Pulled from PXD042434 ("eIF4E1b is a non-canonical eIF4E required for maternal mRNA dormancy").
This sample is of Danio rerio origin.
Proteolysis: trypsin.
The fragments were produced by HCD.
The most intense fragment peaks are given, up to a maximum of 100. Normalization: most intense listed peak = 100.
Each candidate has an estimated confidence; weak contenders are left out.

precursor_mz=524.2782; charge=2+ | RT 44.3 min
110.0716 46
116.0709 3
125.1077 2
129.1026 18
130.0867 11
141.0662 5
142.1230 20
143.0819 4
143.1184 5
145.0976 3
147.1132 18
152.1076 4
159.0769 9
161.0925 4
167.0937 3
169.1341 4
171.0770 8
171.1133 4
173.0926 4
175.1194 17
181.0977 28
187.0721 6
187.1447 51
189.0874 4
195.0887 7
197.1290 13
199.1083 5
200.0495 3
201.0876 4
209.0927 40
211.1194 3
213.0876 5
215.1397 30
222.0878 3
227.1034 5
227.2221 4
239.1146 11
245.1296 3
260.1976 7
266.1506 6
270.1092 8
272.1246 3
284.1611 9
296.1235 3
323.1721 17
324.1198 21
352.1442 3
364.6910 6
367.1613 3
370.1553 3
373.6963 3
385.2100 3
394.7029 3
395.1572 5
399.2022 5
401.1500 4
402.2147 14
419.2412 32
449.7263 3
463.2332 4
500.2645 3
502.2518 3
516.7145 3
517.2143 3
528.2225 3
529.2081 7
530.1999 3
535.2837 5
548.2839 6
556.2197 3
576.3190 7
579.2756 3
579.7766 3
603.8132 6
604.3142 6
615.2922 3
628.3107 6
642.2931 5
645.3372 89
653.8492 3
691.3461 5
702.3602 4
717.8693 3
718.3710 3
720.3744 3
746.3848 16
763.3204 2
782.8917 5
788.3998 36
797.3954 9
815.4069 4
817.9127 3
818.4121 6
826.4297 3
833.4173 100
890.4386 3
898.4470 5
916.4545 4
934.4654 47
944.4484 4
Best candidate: ITSTPEPFR
Confidence in the match: 0.99
Chemical formula: C47H74N12O15
Backbone bonds with an ion: 7 of 8
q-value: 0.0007
Protein match: Uncharacterized protein pbxip1a isoform X1 (pbxip1a, A0A8M2B630)
Organism: Danio rerio
Order taken from the database: P7-F8
Fragment annotation: 161.09 internal-TS-28; 171.08 internal-TS-18; 171.11 internal-TP-28; 175.12 y1; 181.10 internal-TP-18; 187.14 a2; 189.09 internal-TS; 197.13 b2-18; 199.11 internal-TP; 209.09 internal-PE-18; 215.14 b2; 227.10 internal-PE; 245.13 internal-PF; 284.16 b3-18; 323.17 y5(2+); 364.69 y6-18(2+); 373.70 y6(2+); 385.21 b4-18; 402.21 y3-17; 419.24 y3; 548.28 y4; 628.31 y5-17; 645.34 y5; 746.38 y6; 815.41 y7-18; 833.42 y7; 916.45 y8-18; 934.47 y8